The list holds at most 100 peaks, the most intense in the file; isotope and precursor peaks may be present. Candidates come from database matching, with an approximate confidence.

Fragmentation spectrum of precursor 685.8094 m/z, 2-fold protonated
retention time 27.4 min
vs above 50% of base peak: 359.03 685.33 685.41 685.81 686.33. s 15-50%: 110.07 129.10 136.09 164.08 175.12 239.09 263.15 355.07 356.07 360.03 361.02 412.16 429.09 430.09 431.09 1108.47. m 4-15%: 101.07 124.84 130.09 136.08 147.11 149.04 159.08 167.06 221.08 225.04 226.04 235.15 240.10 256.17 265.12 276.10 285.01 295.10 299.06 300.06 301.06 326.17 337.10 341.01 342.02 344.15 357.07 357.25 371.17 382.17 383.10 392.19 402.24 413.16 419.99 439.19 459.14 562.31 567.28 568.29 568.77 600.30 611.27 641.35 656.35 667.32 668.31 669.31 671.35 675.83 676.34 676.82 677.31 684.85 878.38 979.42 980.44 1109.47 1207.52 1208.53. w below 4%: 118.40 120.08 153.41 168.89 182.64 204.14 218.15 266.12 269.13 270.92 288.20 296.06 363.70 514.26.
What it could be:
- (+26.02)-HVETNSC(+57.02)DVQR (prob. 0.85)
PTMs: an acetaldehyde adduct on the N-terminus and carbamidomethylation on C7
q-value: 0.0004
Protein match: Villin-1 (Vil1, Q62468)
Organism: Mus musculus
Stretches of unproven order: N5-S6, C7-D8, V9-Q10
Marked peaks: 175.12 = y1, 402.24 = y3, 677.31 = y5, 878.38 = y7, 979.42 = y8, 1108.47 = y9, 164.08 = b1, 263.15 = b2, 392.19 = b3, 136.09 = a1, 235.15 = a2, 685.81 = parent(2+), 101.07 = Imm-Q, 110.07 = Imm-H, 1109.47 = y9 13C

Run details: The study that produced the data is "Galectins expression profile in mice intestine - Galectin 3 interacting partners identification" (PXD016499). Species of origin: Mus musculus. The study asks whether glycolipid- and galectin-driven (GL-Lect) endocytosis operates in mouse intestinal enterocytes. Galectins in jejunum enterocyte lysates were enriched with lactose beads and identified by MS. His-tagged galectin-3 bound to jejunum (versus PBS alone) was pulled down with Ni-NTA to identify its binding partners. Sample details: strain: C57BL/6; material: jejunum enterocytes. Enzyme: trypsin. Frag. method: HCD.